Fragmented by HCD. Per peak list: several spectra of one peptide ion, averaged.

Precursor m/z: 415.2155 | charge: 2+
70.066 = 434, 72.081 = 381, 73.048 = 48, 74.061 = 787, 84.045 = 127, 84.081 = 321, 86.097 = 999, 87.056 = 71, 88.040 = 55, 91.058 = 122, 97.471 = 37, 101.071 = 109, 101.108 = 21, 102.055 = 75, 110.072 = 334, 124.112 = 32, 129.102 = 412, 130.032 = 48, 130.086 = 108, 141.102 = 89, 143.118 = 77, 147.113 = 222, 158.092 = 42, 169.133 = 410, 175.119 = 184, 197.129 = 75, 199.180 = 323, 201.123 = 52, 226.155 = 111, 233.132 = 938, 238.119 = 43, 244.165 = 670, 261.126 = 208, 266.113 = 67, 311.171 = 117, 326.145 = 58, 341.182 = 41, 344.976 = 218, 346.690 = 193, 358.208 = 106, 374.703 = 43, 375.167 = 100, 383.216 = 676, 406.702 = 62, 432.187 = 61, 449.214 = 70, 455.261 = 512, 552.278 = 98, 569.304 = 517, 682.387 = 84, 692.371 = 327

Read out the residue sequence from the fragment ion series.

At charge 2+, a precursor m/z of 415.2155 gives a neutral mass of 828.416 Da.

y series | from C-terminus | start H2O + H+ (19.018):
y1 147.113: +128.095 = K
y2 244.165: +97.052 = P
y3 358.208: +114.043 = N
y4 455.261: +97.053 = P
y5 569.304: +114.043 = N
y6 682.387: +113.083 = L/I
What is left from the last y ion to MH+: 147.04 = M(+15.99)

b ladder from the N-terminus, baseline proton = 1.007:
b2 261.126: +260.119 = a gap that may be L/I + M(+15.99), or P + Y (this step gives no order)
b3 375.167: +114.041 = N

The peptide matched here is M[+15.9949]INPNPK; its mass is calculated as 828.416 Da. The mass differences alone cannot distinguish L from I.

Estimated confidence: 0.99
Fragment ions: 147.113 is y1, 244.165 is y2, 358.208 is y3, 455.261 is y4, 569.304 is y5, 682.387 is y6, 261.126 is b2, 375.167 is b3, 129.102 is y1-H2O, 130.086 is y1-NH3, 226.155 is y2-H2O, 341.182 is y3-NH3, 552.278 is y5-NH3, 197.129 is b2-CH4SO, 311.171 is b3-CH4SO, 233.132 is a2, 383.216 is parent-CH4SO 2+, 406.702 is parent-NH3 2+, 326.145 is internal NPN, 70.066 is immonium P, 84.081 is immonium K-NH3, 86.097 is immonium L/I, 87.056 is immonium N, 101.108 is immonium K